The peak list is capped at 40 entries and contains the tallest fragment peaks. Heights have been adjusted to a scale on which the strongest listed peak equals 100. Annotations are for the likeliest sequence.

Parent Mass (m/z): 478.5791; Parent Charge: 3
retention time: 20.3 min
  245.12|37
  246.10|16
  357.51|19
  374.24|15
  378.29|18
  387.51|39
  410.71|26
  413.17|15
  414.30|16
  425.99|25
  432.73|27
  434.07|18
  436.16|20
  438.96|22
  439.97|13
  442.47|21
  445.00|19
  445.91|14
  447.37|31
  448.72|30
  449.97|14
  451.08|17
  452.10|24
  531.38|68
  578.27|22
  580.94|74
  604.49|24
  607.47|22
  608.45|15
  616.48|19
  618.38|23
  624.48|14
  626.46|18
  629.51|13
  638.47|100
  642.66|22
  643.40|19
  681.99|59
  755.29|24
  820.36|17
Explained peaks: {"y3 +KAR": 374.24, "y5 +DD": 604.49, "y7 +SE": 820.36, "y7++": 410.71, "y9++ +KI": 531.38, "y10++ +V": 580.94, "y10+++": 387.51, "y11++ +D": 638.47, "y12++ +S": 681.99, "y6+++ or y4++": 245.12}
Plausible peptides:
- ASDVKISEDDKAR	confident
Elemental formula: C58H100N18O24
Theoretical neutral mass: 1432.7158 Da
Error: -0.2 ppm
Bond coverage: 7 of 12
Taxon: Saccharomyces cerevisiae
Neutral mass: 1432.715 Da

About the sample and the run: This one is from Saccharomyces cerevisiae. Experimental condition: material: cells; treatment: DSSO crosslinking 2.5 mM; extract: GFP-Trap pull-down. Cleaved with trypsin. Acquired on LTQ Orbitrap Velos with CID. Fragment masses are of low resolution, good to about 0.5 m/z.